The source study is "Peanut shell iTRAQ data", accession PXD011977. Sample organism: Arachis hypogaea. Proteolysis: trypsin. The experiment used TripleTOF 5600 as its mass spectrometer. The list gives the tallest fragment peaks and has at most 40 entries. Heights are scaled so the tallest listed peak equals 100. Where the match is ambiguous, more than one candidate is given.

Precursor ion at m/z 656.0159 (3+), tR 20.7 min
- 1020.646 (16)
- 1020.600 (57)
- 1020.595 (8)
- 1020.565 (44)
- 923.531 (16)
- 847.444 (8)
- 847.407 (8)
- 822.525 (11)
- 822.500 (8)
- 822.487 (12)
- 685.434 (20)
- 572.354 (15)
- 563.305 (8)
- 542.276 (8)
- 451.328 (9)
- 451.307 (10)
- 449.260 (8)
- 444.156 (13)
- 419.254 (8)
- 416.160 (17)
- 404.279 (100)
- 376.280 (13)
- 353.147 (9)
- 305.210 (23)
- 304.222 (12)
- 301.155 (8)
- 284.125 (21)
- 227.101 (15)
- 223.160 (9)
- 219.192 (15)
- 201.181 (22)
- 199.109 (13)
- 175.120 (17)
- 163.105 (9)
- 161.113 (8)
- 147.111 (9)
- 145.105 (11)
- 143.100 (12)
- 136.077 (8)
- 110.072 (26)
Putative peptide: [iTRAQ8plex]-VPEGC[Carbamidomethyl]VPTHLNLVAR (confidence 0.99)
Formula: C79[13C]7H144N25[15N]O24S
Theoretical neutral mass: 1965.0773 Da
Mass error: -26.1 ppm
Neutral mass: 1965.026 Da
Fragment matches: imm. H 110.072, y1 175.120, internal PEG 284.125, cleaved tag 305.210, a1 376.280, b1 404.279, internal PEGC[Carbamidomethyl] 444.156, y5 572.354, y6 685.434, y7 822.500, b5 847.444, y8 923.531, y9 1020.595